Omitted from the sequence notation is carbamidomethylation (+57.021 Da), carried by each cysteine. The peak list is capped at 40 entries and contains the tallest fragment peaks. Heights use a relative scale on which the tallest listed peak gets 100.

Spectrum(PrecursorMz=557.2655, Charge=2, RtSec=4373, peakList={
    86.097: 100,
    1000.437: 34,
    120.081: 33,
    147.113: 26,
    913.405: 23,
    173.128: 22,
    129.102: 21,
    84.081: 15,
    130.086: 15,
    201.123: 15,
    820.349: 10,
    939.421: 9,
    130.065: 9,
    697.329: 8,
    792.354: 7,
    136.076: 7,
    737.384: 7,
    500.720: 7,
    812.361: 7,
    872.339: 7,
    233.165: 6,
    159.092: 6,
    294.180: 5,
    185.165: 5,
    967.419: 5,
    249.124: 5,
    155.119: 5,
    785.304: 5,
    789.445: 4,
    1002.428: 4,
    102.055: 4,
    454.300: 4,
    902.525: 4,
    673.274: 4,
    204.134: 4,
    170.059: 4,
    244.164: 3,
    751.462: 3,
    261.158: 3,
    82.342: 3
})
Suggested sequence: LSTDSFFFK plus a sodium ion in place of a proton (+21.982 Da), site not determined
Est. probability: 0.90
Observed mass: 1112.516 Da
Ions assigned:
147.113 y1
294.180 y2
812.361 y6
913.405 y7
1000.437 y8
500.720 y8++
201.123 b2
673.274 b6
820.349 b7
967.419 b8
129.102 y1-H2O
130.086 y1-NH3
173.128 a2
792.354 a7
939.421 a8
84.081 immonium K-NH3
86.097 immonium L/I
120.081 immonium F

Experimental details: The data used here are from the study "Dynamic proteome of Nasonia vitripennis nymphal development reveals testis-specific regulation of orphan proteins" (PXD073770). The sample under study is from Nasonia vitripennis. Enzyme: trypsin. Mass spectrometer used: Q Exactive HF.